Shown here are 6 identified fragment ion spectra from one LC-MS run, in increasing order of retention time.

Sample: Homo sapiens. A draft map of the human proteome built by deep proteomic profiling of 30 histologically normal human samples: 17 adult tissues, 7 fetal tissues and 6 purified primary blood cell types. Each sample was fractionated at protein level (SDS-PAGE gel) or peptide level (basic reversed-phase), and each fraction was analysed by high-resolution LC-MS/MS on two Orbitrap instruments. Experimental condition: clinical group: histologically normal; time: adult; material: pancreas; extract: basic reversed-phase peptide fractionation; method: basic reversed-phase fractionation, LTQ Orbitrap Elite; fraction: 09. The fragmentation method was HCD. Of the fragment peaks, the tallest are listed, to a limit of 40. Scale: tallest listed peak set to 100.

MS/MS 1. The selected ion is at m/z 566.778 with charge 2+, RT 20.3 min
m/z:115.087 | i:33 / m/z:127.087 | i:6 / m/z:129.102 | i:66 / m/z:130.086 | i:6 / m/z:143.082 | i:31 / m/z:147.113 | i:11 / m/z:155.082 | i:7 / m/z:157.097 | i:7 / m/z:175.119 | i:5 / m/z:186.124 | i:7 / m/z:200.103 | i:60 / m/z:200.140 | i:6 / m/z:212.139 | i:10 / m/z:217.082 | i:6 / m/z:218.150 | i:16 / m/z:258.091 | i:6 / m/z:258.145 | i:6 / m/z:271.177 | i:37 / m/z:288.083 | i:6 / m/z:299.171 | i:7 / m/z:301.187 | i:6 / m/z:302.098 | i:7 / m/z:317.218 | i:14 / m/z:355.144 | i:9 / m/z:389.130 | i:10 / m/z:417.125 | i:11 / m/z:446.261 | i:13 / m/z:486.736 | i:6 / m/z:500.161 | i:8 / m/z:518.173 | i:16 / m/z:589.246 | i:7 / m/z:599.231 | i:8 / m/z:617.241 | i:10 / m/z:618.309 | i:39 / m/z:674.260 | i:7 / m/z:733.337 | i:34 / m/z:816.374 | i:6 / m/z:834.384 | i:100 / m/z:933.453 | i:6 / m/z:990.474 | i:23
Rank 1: AAGVTDGN[Deamidated]EVAK
Reliability: almost certain, 99%
Interpreted peaks: 147.11 is y1; 218.15 is y2; 317.22 is y3; 446.26 is y4; 618.31 is y6; 733.34 is y7; 834.38 is y8; 933.45 is y9; 990.47 is y10; 143.08 is b2; 200.10 is b3; 299.17 is b4; 129.10 is y1-18; 130.09 is y1-17; 200.14 is y2-18; 816.37 is y8-18; 486.74 is y10-18^2+; 115.09 is a2; 271.18 is a4; 157.10 is internal-GV; 217.08 is internal-TD; 258.15 is internal-GVT; 288.08 is internal-DGN[Deamidated]; 302.10 is internal-GN[Deamidated]E; 389.13 is internal-TDGN[Deamidated]; 417.13 is internal-DGN[Deamidated]E

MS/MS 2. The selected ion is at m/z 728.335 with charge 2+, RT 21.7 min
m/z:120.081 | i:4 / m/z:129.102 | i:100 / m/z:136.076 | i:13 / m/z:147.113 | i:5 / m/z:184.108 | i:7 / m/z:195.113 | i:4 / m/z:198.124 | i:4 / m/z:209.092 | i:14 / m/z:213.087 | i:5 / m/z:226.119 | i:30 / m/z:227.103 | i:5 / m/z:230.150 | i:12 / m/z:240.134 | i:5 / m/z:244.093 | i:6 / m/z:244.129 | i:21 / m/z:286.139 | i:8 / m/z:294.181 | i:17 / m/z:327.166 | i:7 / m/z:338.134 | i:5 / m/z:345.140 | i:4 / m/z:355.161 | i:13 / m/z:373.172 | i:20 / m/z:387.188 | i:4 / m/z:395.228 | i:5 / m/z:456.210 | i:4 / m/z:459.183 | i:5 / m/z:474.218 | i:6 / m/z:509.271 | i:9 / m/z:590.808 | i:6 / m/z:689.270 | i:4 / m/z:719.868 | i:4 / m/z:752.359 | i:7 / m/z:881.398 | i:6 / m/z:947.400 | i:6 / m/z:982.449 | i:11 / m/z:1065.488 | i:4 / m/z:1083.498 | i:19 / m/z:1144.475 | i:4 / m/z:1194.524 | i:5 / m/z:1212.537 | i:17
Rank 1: DKETTENENTKF
Reliability: almost certain, 99%
Interpreted peaks: 294.18 is y2; 395.23 is y3; 509.27 is y4; 752.36 is y6; 881.40 is y7; 982.45 is y8; 1083.50 is y9; 1212.54 is y10; 244.13 is b2; 373.17 is b3; 474.22 is b4; 947.40 is b8; 1065.49 is y9-18; 1194.52 is y10-18; 226.12 is b2-18; 227.10 is b2-17; 355.16 is b3-18; 456.21 is b4-18; 1144.48 is b10-18; 230.15 is internal-TK; 244.09 is internal-EN; 345.14 is internal-TEN; 459.18 is internal-NENT; 120.08 is immonium F

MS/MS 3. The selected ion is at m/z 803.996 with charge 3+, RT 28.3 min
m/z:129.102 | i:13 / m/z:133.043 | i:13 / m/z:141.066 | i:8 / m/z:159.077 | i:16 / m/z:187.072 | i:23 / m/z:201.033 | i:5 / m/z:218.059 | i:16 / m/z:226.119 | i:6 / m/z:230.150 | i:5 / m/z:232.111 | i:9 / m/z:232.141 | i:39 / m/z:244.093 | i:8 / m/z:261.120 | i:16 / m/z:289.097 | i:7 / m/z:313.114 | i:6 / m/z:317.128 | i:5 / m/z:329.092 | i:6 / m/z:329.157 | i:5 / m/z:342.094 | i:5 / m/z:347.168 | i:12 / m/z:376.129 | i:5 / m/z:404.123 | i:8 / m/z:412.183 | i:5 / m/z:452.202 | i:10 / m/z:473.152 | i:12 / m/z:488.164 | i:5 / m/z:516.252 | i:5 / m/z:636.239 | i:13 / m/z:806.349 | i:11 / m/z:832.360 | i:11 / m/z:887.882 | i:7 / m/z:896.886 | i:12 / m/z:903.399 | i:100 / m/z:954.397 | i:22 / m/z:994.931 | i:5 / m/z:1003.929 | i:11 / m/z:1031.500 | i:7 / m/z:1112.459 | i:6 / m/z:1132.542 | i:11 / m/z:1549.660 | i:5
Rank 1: GEGC[Carbamidomethyl]VDENEC[Carbamidomethyl]QTKPGIC[Carbamidomethyl]EN[Deamidated]GR
Reliability: almost certain, 99%
Interpreted peaks: 232.14 is y2; 347.17 is y3; 636.24 is y5; 806.35 is y7; 903.40 is y8; 452.20 is y8^2+; 1031.50 is y9; 516.25 is y9^2+; 1132.54 is y10; 1549.66 is y13; 832.36 is y14^2+; 896.89 is y15^2+; 954.40 is y16^2+; 1003.93 is y17^2+; 1112.46 is y19^2+; 187.07 is b2; 244.09 is b3; 404.12 is b4; 329.16 is y3-18; 994.93 is y17-18^2+; 159.08 is a2; 376.13 is a4; 218.06 is internal-GC[Carbamidomethyl]; 230.15 is internal-TK; 289.10 is internal-C[Carbamidomethyl]Q; 317.13 is internal-GC[Carbamidomethyl]V; 488.16 is internal-DENE; 133.04 is immonium C(cam)

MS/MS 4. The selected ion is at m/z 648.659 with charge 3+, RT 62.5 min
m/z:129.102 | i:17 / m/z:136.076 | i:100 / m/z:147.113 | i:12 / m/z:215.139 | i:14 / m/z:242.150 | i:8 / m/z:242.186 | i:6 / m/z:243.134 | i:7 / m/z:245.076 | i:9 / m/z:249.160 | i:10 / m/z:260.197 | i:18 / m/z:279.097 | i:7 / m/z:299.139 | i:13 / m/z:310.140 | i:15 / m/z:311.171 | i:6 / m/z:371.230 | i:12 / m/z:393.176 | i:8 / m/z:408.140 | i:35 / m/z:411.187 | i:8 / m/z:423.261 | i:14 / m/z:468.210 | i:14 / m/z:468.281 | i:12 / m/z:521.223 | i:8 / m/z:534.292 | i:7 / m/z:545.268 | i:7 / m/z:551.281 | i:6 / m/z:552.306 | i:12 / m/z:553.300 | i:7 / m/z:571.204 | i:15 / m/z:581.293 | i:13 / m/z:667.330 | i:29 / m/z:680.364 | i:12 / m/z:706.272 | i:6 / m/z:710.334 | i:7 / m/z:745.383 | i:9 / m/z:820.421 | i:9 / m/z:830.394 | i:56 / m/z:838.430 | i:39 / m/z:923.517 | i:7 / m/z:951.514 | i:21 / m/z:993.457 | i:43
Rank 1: KIEPPDTGLYYDEYLK
Reliability: almost certain, 99%
Interpreted peaks: 147.11 is y1; 260.20 is y2; 423.26 is y3; 552.31 is y4; 667.33 is y5; 830.39 is y6; 993.46 is y7; 242.19 is b2; 371.23 is b3; 468.28 is b4; 680.36 is b6; 838.43 is b8; 951.51 is b9; 129.10 is y1-18; 534.29 is y4-18; 820.42 is b8-18; 923.52 is a9; 215.14 is internal-IE-28; 243.13 is internal-IE; 245.08 is internal-DE; 279.10 is internal-YD; 310.14 is internal-PPD; 408.14 is internal-YDE; 411.19 is internal-PPDT; 468.21 is internal-PPDTG; 521.22 is internal-DEYL; 571.20 is internal-YYDE; 581.29 is internal-PPDTGL; 136.08 is immonium Y

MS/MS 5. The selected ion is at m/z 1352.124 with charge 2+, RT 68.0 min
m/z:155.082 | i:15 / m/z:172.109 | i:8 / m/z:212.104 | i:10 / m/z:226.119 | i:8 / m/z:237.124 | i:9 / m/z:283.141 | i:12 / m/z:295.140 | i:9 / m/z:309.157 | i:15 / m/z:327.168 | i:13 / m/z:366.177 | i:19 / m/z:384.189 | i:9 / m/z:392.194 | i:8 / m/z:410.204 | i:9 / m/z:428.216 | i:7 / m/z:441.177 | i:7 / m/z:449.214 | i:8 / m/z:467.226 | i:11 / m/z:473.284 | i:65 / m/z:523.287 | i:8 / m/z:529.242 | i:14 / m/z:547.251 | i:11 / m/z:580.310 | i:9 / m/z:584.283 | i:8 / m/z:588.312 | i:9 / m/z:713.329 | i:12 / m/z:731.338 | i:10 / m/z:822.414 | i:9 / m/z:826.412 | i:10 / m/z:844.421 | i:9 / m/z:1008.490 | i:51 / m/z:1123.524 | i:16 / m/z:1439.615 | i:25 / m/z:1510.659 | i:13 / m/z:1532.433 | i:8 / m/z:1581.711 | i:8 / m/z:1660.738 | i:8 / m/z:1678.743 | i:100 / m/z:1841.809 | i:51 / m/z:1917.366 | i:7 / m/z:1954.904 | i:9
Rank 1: TYGPGATTIYPAAGGSDDWAYDQGIR
Reliability: highly likely, 90%
Interpreted peaks: 473.28 is y4; 588.31 is y5; 822.41 is y7; 1008.49 is y8; 1123.52 is y9; 1439.62 is y13; 1510.66 is y14; 1581.71 is y15; 1678.74 is y16; 1841.81 is y17; 1954.90 is y18; 547.25 is b6; 1660.74 is y16-18; 529.24 is b6-18; 731.34 is b8-18; 844.42 is b9-18; 237.12 is a2; 155.08 is internal-GP; 212.10 is internal-GPG; 226.12 is internal-PGA; 283.14 is internal-GPGA; 327.17 is internal-PGAT; 428.22 is internal-PGATT

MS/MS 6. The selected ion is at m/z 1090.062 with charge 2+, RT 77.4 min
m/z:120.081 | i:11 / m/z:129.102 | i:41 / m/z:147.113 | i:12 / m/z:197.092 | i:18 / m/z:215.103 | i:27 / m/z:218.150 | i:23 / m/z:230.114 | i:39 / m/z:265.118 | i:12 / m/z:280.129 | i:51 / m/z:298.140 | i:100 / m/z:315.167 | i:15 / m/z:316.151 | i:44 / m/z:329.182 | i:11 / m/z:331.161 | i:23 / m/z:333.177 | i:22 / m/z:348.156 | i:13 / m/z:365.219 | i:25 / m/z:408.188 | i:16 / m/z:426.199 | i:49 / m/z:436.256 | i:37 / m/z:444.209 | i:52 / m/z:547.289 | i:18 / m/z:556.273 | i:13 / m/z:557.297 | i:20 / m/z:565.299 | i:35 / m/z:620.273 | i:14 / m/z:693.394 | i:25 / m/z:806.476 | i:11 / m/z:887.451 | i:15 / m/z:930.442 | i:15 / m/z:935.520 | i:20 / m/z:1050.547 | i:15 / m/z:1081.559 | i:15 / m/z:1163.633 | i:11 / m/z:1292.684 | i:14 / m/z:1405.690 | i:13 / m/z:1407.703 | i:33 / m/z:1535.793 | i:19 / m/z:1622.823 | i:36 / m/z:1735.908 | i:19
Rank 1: [Acetyl]-ATTQISKDELDELKEAFAK
Reliability: almost certain, 99%
Interpreted peaks: 147.11 is y1; 218.15 is y2; 365.22 is y3; 436.26 is y4; 565.30 is y5; 693.39 is y6; 806.48 is y7; 935.52 is y8; 1050.55 is y9; 1163.63 is y10; 1292.68 is y11; 1407.70 is y12; 1535.79 is y13; 1622.82 is y14; 1735.91 is y15; 215.10 is b2; 316.15 is b3; 444.21 is b4; 557.30 is b5; 887.45 is b8; 129.10 is y1-18; 547.29 is y5-18; 197.09 is b2-18; 298.14 is b3-18; 426.20 is b4-18; 230.11 is internal-TQ; 329.18 is internal-QIS; 331.16 is internal-TTQ; 348.16 is internal-EAF; 120.08 is immonium F